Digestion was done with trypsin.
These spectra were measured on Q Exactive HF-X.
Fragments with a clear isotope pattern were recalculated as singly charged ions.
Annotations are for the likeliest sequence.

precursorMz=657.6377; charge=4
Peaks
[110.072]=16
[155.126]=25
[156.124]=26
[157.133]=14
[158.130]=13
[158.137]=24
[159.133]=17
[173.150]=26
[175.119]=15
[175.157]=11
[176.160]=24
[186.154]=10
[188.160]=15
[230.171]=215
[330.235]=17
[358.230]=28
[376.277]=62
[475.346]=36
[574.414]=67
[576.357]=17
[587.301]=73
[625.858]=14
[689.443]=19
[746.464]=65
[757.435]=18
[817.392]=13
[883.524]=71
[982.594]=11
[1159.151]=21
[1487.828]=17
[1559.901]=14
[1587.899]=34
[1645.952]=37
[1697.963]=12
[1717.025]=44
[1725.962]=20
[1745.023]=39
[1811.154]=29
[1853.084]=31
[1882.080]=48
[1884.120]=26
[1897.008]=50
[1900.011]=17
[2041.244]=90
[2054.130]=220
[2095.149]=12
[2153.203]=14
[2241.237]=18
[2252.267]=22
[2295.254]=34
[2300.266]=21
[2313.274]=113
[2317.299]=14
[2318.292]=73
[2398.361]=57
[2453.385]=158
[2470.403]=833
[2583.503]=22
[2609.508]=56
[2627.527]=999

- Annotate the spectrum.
  m/z 110.072: imm(H)
m/z 230.171: cleaved tag
m/z 330.235: a1
m/z 358.230: b1
m/z 376.277: y1
m/z 475.346: y2
m/z 574.414: y3
m/z 587.301: b3
m/z 689.443: y4
m/z 746.464: y5
m/z 817.392: b5
m/z 883.524: y6
m/z 982.594: y7
m/z 1645.952: b8
m/z 1717.025: a9
m/z 1745.023: b9
m/z 1811.154: y10
m/z 1882.080: b10
m/z 2041.244: y12
m/z 2054.130: b12
m/z 2153.203: b13
m/z 2252.267: b14
m/z 2627.527: prec

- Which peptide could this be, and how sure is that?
  (tmt)-QNDTENK(tmt)K(tmt)VHGDVVK(tmt) (confidence 99%)

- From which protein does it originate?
  Inositol 1,4,5-trisphosphate-gated calcium channel ITPR3 (ITPR3, Q14573), residues 103 to 117.